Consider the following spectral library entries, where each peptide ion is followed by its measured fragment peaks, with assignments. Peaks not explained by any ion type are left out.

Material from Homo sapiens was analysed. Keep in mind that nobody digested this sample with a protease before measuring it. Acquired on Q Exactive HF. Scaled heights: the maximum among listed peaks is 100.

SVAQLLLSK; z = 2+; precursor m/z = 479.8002
72.0815 [11] "immonium V"
84.0814 [3] "immonium K-NH3"
86.0970 [15] "immonium L/I"
101.0714 [2] "immonium Q"
129.1025 [3] "y1-H2O"
130.0864 [2] "y1-NH3"
147.1130 [4] "y1"
159.1130 [100] "a2"
187.1079 [28] "b2"
200.1031 [10] "internal AQ"
201.1233 [2] "internal LS"
216.1341 [2] "y2-H2O"
227.1753 [2] "internal LL"
234.1448 [9] "y2"
242.1494 [1] "internal QL"
258.1453 [2] "b3"
313.1874 [12] "internal AQL"
347.2285 [12] "y3"
426.2707 [9] "internal AQLL"
460.3122 [7] "y4"
573.3978 [13] "y5"
684.4335 [3] "y6-NH3"
701.4566 [4] "y6"
772.4918 [34] "y7"
Conf.: secure

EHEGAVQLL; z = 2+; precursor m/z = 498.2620
72.0815 [10] "immonium V"
84.0452 [10] "immonium E-H2O"
86.0972 [100] "immonium L/I"
101.0717 [9] "immonium Q"
110.0722 [2] "immonium H"
129.0665 [3] "internal GA"
132.1023 [13] "y1"
227.1759 [2] "y2-H2O"
245.1866 [12] "y2"
267.1077 [3] "b2"
506.2009 [3] "b5-H2O"
524.2101 [9] "b5"
623.2793 [8] "b6"
751.3352 [3] "b7"
Conf.: secure

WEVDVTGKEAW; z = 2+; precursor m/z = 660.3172
159.0920 [57] "immonium W"
173.1288 [6] "internal VT-CO"
187.1083 [10] "internal VD-CO"
201.1239 [13] "internal VT"
205.0976 [26] "y1"
215.1029 [16] "internal VD"
229.1184 [6] "internal EV"
276.1348 [10] "y2"
287.1721 [10] "internal TGK"
288.1349 [39] "a2"
314.1717 [35] "internal VDV"
316.1298 [100] "b2"
415.1939 [10] "b3"
530.2247 [14] "b4"
533.2734 [7] "y4"
590.2929 [28] "y5"
691.3417 [67] "y6"
790.4105 [26] "y7"
887.4205 [6] "y8-H2O"
905.4384 [53] "y8"
1004.5057 [93] "y9"
1115.5405 [26] "b10"
1133.5479 [20] "y10"
Conf.: secure

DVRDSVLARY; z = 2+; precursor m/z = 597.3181
86.0972 [5] "immonium L/I"
136.0760 [3] "immonium Y"
182.0818 [1] "y1"
187.1081 [1] "a2"
672.3345 [1] "b6"
708.4048 [2] "y6"
823.4316 [3] "y7"
856.4547 [1] "b8"
1012.5577 [2] "b9"
1078.6018 [43] "y9"
1193.6302 [100] "prec"
Conf.: secure